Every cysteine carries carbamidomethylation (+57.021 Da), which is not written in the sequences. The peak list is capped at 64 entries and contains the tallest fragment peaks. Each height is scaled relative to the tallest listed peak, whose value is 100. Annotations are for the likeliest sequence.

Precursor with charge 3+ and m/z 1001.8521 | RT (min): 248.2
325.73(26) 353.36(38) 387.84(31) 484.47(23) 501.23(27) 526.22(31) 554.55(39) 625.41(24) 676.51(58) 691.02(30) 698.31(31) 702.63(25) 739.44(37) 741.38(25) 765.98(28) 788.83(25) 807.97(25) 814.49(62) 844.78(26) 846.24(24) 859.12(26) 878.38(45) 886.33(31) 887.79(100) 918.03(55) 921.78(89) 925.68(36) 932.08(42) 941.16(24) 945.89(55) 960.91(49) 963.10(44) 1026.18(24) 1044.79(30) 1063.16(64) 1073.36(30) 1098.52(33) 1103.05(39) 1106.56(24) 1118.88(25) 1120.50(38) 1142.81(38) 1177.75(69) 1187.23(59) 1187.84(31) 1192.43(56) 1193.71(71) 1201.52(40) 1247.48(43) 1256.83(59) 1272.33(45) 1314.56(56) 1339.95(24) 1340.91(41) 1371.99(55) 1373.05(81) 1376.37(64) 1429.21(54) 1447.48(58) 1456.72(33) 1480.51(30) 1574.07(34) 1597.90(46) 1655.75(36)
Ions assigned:
501.23 y4
788.83 b14²⁺
814.49 y7
844.78 b15²⁺
846.24 b7
886.33 b16-H2O²⁺
1187.23 b22²⁺
1192.43 b10 or y22²⁺
1256.83 y23²⁺
1314.56 y12
1371.99 b25²⁺
1376.37 b12
1429.21 b26²⁺
1447.48 b13
Potential peptides: {"FETLEPEMNTLAAQITAVNDIAEQLLK picked at isotope +1": "moderate", "FETLEPEMNTLAAQ[Deamidated]ITAVNDIAEQLLK": "very weak"}
Measured neutral mass: 3002.534 Da (M+1 peak)

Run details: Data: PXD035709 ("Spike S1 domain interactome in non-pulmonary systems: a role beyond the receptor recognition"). The sample analysed here came from Homo sapiens. Conditions of this sample: strain: HK-2 (kidney); material: cell membrane protein extract; treatment: pre-clearing control (naked protein G beads); extract: protein G bead eluate (5% SDS). Protein cleavage by trypsin. Instrument: LTQ, CID. Fragment m/z values are accurate only to about 0.5.